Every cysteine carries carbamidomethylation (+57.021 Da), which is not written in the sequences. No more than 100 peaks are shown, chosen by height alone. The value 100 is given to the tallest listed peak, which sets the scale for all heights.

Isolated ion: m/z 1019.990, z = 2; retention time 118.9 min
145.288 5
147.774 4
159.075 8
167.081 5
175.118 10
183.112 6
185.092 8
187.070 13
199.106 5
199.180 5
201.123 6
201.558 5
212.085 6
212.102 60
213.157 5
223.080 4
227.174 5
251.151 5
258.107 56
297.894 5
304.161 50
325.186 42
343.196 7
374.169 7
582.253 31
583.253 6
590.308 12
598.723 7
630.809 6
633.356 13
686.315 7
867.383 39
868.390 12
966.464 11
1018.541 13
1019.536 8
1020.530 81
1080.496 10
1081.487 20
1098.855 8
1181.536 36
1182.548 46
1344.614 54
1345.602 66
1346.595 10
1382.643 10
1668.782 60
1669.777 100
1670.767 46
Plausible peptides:
  ADALPNIYTNVGLDYDER - very strong, 99%
Molecular formula: C89H135N23O32; Theoretical neutral mass: 2037.9643 Da; Matched intensity: 66%; Protein: Prohibitin (MEDL_50108, A0A8S3U687); Organism: Mytilus edulis; Observed mass: 2037.965 Da; Order not shown by the fragments: A1-D2, P5-I7, G12-D14, Y15-D16
Identified fragments:
mz,ion
159.075,a2
175.118,y1
187.070,b2
212.102,int PN
258.107,b3
304.161,y2
325.186,int LPN
582.253,y4
583.253,y4+i
867.383,y7
868.390,y7+i
966.464,y8
1080.496,y9
1181.536,y10
1182.548,y10+i
1344.614,y11
1668.782,y14
1669.777,y14+i
1670.767,y14+2i

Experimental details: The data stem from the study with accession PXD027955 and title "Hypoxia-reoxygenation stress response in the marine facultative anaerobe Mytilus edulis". Biological source: Mytilus edulis. Experimental condition: material: digestive gland mitochondria; extract: phosphoprotein enrichment; treatment: normoxic control. Proteins were digested with trypsin. The instrument in this experiment was Q Exactive.